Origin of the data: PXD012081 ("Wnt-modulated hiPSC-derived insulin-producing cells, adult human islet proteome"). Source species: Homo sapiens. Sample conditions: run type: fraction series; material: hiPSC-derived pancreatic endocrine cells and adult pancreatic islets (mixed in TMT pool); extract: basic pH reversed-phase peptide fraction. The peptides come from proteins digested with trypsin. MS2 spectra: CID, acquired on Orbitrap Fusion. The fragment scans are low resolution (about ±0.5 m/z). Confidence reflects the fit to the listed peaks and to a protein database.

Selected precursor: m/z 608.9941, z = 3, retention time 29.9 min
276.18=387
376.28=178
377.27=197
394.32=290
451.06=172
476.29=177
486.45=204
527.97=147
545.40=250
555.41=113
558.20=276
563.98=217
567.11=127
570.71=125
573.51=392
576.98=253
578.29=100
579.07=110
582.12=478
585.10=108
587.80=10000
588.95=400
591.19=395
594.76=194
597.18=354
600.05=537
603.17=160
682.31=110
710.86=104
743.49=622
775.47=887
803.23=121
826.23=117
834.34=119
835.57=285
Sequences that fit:
* [TMT6plex]-K[TMT6plex]AEIAM[Oxidation]NMGETR [50%]
* [TMT6plex]-K[TMT6plex]AEIAMNM[Oxidation]GETR [50%]
From protein: FRAS1-related extracellular matrix protein 1 (FREM1, Q5H8C1); Residues: 1281-1292; Organism: Homo sapiens; Neutral mass: 1823.960 Da
Fragment ions, taking the likeliest candidate:
b(1) 587.80
b(10) 2+ 775.47
b(1) isotope 588.95
y(2) 276.18
b(3) 2+ 394.32
b(5) 2+ 486.45